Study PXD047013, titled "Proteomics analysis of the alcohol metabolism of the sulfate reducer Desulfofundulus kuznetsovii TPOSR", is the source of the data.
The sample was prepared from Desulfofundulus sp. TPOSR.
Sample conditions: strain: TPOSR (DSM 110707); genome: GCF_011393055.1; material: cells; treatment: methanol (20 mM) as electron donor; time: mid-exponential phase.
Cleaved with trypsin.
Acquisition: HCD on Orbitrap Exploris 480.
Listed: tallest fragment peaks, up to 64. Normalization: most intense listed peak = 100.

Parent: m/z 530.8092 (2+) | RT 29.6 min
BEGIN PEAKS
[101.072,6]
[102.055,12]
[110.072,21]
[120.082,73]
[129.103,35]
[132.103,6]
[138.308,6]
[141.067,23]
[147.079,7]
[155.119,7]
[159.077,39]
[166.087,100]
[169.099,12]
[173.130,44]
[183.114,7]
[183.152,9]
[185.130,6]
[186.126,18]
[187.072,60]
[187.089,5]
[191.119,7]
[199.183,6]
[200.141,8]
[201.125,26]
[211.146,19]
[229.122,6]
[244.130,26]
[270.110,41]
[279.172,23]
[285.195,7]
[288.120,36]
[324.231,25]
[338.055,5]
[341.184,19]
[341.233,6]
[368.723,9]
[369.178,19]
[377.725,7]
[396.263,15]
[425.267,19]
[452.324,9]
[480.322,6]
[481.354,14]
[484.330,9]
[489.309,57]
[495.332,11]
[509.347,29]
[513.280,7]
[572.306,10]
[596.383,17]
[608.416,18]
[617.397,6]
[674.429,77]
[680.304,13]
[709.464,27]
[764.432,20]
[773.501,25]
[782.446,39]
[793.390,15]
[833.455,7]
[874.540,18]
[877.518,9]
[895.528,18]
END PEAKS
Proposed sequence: GETVGKPLIF
Chance of being right: 0.99
Formula: C50H81N11O14; Monoisotopic mass: 1059.5964 Da; Precursor mass error: +7.0 ppm; Share of listed intensity explained: 66%; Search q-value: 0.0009; Neutral mass: 1059.604 Da; Cleavage: one end was not made by the enzyme; Stretches of unproven order: G1-E2, G5-K6, P7-L8
Annotation: 166.087 y1 | 279.172 y2 | 489.309 y4 | 674.429 y6 | 773.501 y7 | 874.540 y8 | 187.072 b2 | 288.120 b3 | 572.306 b6 | 782.446 b8 | 895.528 b9 | 270.110 b3-H2O | 369.178 b4-H2O | 764.432 b8-H2O | 877.518 b9-H2O | 159.077 a2 | 173.130 int(TV-CO) | 183.114 int(TV-H2O) | 183.152 int(PL-CO) | 186.126 int(GK) | 201.125 int(TV) | 211.146 int(PL) | 285.195 int(VGK) | 324.231 int(PLI) | 396.263 int(GKPL) | 452.324 int(KPLI) | 102.055 E immonium | 120.082 F immonium